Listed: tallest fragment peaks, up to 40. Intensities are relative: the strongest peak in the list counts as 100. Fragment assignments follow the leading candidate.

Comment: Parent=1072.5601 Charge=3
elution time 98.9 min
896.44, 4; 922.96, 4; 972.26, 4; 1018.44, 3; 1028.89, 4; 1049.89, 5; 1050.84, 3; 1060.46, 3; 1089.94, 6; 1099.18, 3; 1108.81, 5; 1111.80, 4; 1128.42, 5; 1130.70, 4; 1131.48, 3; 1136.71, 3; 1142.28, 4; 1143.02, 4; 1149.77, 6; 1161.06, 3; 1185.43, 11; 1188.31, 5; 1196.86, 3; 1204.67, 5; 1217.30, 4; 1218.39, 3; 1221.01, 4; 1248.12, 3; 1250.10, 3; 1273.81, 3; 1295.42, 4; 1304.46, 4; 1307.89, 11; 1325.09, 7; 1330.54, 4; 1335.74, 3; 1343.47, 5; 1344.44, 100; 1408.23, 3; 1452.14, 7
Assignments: 1344.44 is y(25)++ | 922.96 is y(17)++ | 1273.81 is y(11) | 1408.23 is y(26)++
Possible identities:
1. ELASQPDVDGFLVGGASLK[Carboxymethyl]PEFVDIINAKQ - 25%
2. ELASQPDVDGFLVGGASLKPEFVDIINAK[Carboxymethyl]Q - 10%
3. anything else - 65%
The fragments leave the site open.

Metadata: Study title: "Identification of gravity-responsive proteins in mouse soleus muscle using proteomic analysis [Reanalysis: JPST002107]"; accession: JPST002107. Sample from Mus musculus. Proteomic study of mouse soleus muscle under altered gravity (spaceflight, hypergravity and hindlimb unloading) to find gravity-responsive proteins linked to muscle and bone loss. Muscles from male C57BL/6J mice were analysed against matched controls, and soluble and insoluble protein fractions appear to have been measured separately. Digestion protease: trypsin. Spectra were recorded on LTQ Orbitrap Elite using CID fragmentation. Fragment tolerance: 0.5 m/z.